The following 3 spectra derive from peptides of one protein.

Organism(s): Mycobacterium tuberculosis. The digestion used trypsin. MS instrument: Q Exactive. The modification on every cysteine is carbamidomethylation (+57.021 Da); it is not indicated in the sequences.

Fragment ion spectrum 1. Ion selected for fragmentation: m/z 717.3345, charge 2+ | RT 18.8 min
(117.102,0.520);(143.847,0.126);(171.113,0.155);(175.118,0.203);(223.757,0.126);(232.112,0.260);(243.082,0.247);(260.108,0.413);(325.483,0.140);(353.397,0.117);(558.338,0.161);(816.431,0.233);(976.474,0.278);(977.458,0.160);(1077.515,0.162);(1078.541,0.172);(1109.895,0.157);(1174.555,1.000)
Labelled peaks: {"175.118": "y1 +R", "558.338": "y5", "816.431": "y8 +NGS", "976.474": "y9 +C", "1077.515": "y10 +T", "1174.555": "y11 +P", "260.108": "b2 +VC", "232.112": "a2"}
Candidate sequences: {"VCPTCNGSGVINR": "99%"}

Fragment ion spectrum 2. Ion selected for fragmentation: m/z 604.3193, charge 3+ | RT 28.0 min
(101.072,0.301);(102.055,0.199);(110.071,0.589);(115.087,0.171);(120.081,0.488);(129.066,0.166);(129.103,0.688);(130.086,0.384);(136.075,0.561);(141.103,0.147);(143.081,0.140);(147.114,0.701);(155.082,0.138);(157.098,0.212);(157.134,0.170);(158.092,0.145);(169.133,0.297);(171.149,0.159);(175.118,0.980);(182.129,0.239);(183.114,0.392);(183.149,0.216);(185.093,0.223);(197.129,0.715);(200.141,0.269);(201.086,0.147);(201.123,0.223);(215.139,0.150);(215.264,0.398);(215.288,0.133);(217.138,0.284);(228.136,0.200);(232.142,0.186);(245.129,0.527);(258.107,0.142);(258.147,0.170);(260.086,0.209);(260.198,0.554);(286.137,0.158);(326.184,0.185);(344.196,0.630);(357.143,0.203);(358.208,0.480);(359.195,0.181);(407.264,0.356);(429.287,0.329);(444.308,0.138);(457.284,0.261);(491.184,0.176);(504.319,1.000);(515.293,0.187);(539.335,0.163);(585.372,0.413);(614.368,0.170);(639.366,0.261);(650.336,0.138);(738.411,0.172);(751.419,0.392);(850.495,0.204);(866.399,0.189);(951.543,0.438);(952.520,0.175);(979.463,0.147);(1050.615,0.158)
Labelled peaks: {"147.114": "y1 +K", "359.195": "y3 +PD", "515.293": "y4 +R", "258.147": "y4^2", "614.368": "y5 +V", "751.419": "y6 +H", "850.495": "y7 +V", "951.543": "y8 +T", "1050.615": "y9 +V", "129.066": "b2 +GA", "129.103": "y1-H2O", "130.086": "y1-NH3", "101.072": "a2", "357.143": "internal-PSGD", "110.071": "imm. H", "136.075": "imm. Y"}
Candidate sequences: {"GAPSGDLYVTVHVRPDK": "99%"}

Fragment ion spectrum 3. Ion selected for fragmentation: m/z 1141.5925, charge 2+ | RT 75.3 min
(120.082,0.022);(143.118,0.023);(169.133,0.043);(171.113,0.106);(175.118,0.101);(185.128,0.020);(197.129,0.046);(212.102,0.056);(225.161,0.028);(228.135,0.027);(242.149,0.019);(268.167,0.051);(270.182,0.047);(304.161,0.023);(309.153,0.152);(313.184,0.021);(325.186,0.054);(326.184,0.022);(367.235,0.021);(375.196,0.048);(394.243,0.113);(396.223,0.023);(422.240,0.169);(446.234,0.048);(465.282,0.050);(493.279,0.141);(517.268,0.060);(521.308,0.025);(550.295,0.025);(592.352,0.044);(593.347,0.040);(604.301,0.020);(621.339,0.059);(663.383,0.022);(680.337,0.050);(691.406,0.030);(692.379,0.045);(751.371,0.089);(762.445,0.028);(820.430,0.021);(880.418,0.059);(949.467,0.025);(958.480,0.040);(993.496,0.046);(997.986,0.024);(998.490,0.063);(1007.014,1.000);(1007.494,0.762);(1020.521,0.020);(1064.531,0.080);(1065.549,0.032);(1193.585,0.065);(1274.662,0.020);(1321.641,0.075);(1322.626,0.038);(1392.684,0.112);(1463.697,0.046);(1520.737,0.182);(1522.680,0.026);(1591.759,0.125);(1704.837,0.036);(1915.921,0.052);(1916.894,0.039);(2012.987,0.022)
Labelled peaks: {"175.118": "y1 +R", "304.161": "y2 +E", "375.196": "y3 +A", "446.234": "y4 +A", "517.268": "y5 +A", "680.337": "y6 +Y", "751.371": "y7 +A", "880.418": "y8 +E", "993.496": "y9 +L", "1064.531": "y10 +A", "1193.585": "y11 +E", "1321.641": "y12 +Q", "1392.684": "y13 +A", "1463.697": "y14 +A", "1520.737": "y15 +G", "1591.759": "y16 +A", "1704.837": "y17 +L", "1915.921": "y19 +PN", "958.480": "y19^2", "2012.987": "y20 +P", "1007.014": "y20^2", "171.113": "b2 +VA", "270.182": "b3 +V", "367.235": "b4 +P", "691.406": "b7 +PNL", "762.445": "b8 +A", "949.467": "y19-H2O^2", "997.986": "y20-H2O^2", "998.490": "y20-NH3^2", "143.118": "a2", "169.133": "internal-VP-CO", "185.128": "internal-LA", "197.129": "internal-VP", "212.102": "internal-PN", "228.135": "internal-NL", "242.149": "internal-LAG", "268.167": "internal-AVP", "309.153": "internal-PPN", "313.184": "internal-LAGA", "325.186": "internal-PNL", "396.223": "internal-PNLA", "422.240": "internal-PPNL", "493.279": "internal-PPNLA", "550.295": "internal-PPNLAG"}
Candidate sequences: {"VAVPPNLAGAAQEALEAYAAAER": "99%"}

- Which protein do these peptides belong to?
  Chaperone protein DnaJ 1 (dnaJ1, P9WNV9).

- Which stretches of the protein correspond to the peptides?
  VCPTCNGSGVINR (193-205), GAPSGDLYVTVHVRPDK (271-287), VAVPPNLAGAAQEALEAYAAAER (359-381).

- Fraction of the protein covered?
  A total of 53 of 395 residues (13%).